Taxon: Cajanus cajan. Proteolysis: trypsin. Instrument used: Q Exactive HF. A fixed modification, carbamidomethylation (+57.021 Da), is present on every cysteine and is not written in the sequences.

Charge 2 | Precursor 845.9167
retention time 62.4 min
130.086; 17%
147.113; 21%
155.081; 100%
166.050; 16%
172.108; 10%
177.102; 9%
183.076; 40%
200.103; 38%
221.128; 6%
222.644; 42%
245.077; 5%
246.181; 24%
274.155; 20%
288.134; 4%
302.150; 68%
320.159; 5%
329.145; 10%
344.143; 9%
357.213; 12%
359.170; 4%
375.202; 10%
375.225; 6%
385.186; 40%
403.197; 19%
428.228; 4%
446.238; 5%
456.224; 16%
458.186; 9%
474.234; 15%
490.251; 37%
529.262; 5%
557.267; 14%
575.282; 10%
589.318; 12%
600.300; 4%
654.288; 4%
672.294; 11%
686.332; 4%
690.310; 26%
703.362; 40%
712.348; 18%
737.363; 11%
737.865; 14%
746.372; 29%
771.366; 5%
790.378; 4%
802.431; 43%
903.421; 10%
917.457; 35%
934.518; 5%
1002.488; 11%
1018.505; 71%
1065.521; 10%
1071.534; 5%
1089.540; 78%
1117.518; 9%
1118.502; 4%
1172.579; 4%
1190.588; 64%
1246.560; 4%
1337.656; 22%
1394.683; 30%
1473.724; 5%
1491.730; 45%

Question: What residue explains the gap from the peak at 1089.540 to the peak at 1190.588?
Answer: Gap 101.048: threonine (T), residue mass 101.048.

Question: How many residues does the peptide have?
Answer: Number of residues: 16.

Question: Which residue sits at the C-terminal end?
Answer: Lysine [K].

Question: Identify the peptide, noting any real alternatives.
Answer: AQPGFTATDVNVDEVK [very high]

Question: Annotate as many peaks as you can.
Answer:
- y_1-NH3+, 130.086
- y_1+, 147.113
- int(PG), 155.081
- a_2+, 172.108
- b_2-NH3+, 183.076
- b_2+, 200.103
- int(DE), 245.077
- y_2+, 246.181
- int(PGF), 302.150
- int(FTA), 320.159
- int(DVN), 329.145
- int(VDE), 344.143
- y_3-H2O+, 357.213
- y_3+, 375.225
- int(PGFT), 403.197
- int(NVDE), 458.186
- int(PGFTA), 474.234
- y_4+, 490.251
- int(PGFTAT), 575.282
- y_5+, 589.318
- y_6-NH3+, 686.332
- y_6+, 703.362
- y_14-H2O++, 737.363
- y_14-H2O++ M+1, 737.865
- y_14++, 746.372
- y_7+, 802.431
- y_8+, 917.457
- y_9+, 1018.505
- y_10-H2O+, 1071.534
- y_10+, 1089.540
- y_11-H2O+, 1172.579
- y_11+, 1190.588
- y_12+, 1337.656
- y_13+, 1394.683
- y_14-H2O+, 1473.724
- y_14+, 1491.730

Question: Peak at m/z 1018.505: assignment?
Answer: For m/z 1018.505, the assignment is y_9+: the last 9 residues (TDVNVDEVK), charge 1+.

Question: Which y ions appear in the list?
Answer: y1, y2, y3, y4, y5, y6, y7, y8, y9, y10, y11, y12, y13 and y14.

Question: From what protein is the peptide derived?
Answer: Rieske domain-containing protein (KK1_025397, A0A151SCU8), residues 193 to 208.

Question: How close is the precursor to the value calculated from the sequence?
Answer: The expected m/z is 845.9178, making the error -1.3 ppm.